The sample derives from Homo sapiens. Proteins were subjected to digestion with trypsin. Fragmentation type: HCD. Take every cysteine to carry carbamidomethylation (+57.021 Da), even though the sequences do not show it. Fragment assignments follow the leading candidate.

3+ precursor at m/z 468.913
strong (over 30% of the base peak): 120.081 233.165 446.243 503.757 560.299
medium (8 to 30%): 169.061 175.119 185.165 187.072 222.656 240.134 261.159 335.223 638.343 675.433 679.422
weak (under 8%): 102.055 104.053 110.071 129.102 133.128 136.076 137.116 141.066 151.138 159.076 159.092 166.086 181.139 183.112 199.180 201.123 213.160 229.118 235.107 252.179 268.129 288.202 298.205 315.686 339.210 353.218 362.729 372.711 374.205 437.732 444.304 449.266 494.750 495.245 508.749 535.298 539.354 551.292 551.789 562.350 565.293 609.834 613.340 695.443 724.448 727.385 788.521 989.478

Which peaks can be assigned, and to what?
y1 175.12
y2 288.20
y3 444.30
y3 2+ 222.66
y5 2+ 315.69
y6 2+ 372.71
y7 2+ 446.24
y8 2+ 503.76
y9 2+ 560.30
y10 2+ 609.83
y11 2+ 638.34
b2 187.07
y5-NH3 613.34
y6-NH3 727.39
y7-NH3 2+ 437.73
y8-NH3 989.48
y8-H2O 2+ 494.75
y8-NH3 2+ 495.25
y9-H2O 2+ 551.29
y9-NH3 2+ 551.79
b2-H2O 169.06
b3-H2O 268.13
a1 102.06
a2 159.08
int VL-CO 185.17
int LD-CO 201.12
int VL 213.16
int LD 229.12
imm. F 120.08

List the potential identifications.
1) EGVLDFNADRLR [99%]